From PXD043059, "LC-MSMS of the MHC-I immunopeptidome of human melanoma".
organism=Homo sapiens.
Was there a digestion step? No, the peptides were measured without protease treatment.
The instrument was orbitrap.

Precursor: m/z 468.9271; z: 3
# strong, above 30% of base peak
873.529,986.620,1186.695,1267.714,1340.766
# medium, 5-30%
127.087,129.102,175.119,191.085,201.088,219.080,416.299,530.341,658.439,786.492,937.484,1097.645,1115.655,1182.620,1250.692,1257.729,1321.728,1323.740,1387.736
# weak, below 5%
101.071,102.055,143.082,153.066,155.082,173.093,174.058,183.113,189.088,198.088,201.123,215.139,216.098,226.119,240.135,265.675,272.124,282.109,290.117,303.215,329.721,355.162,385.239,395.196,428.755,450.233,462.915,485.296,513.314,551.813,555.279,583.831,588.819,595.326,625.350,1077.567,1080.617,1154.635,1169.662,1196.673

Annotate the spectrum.
y1 175.119
y2 303.215
y3 416.299
y4 530.341
y4++ 265.675
y5 658.439
y5++ 329.721
y6 786.492
y7 873.529
y8 986.620
y9 1115.655
y10 1186.695
y11 1257.729
b2 219.080
b3 290.117
y4-NH3 513.314
y6-NH3++ 385.239
y7-NH3++ 428.755
y8-NH3++ 485.296
y9-H2O 1097.645
y10-NH3 1169.662
b2-CH4SO 155.082
b3-CH4SO 226.119
b4-CH4SO 355.162
b6-CH4SO 555.279
a2 191.085
internal AA 143.082
internal AE-CO 173.093
internal IS-H2O 183.113
internal SQ-H2O 198.088
internal AE 201.088
internal IS 201.123
internal SQ 216.098
internal AAE 272.124
imm Q 101.071
imm E 102.055

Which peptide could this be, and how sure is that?
M[Oxidation]AAEISQKNIKR (99%)